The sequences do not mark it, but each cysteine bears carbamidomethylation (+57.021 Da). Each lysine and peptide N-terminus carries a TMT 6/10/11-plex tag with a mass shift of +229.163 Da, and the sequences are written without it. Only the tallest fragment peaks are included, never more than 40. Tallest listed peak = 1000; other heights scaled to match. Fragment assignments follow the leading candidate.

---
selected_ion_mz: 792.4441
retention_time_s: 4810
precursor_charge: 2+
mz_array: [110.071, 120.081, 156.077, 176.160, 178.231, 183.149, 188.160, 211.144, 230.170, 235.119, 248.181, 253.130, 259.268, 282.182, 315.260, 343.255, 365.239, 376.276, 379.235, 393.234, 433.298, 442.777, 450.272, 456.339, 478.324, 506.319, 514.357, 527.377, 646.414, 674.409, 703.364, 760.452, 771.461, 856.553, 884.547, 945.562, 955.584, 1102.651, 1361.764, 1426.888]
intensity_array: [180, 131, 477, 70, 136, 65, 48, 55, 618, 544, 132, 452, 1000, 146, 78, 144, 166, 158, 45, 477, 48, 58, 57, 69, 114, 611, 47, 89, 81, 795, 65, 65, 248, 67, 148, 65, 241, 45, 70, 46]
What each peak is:
110.071  immonium H
120.081  immonium F
156.077  y1
183.149  internal IP-28
211.144  internal IP
230.170  tag ion
235.119  y2-18
253.130  y2
282.182  internal IPA
365.239  a1
379.235  internal IPAP
393.234  b1
450.272  internal PAPIA
478.324  a2
506.319  b2
646.414  a4
674.409  b4
771.461  b5
856.553  a6
884.547  b6
955.584  b7
1102.651  b8
Rank 1: YIPAPIAFASAPH (almost certain, 99%)
Formula: C74[13C]4H115N16[15N]O18; Theoretical neutral mass: 1582.8711 Da; Precursor error: +1.6 ppm; Matched intensity: 71%; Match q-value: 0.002; Protein: Uncharacterized protein YjqC (yjqC, O34423); Residues: 248-260; Taxon: Bacillus subtilis; Precursor neutral mass: 1582.874 Da; Cleavage: one end was not made by the enzyme; Residues whose order the peaks leave open: P3-A4, A9-A11

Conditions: The sample is from Bacillus subtilis PY79. Recorded for this sample: strain: PY79; material: mature spores; extract: high pH reversed-phase peptide fraction; fraction: 6. Digestion protease: trypsin. Acquisition was done on Orbitrap Fusion.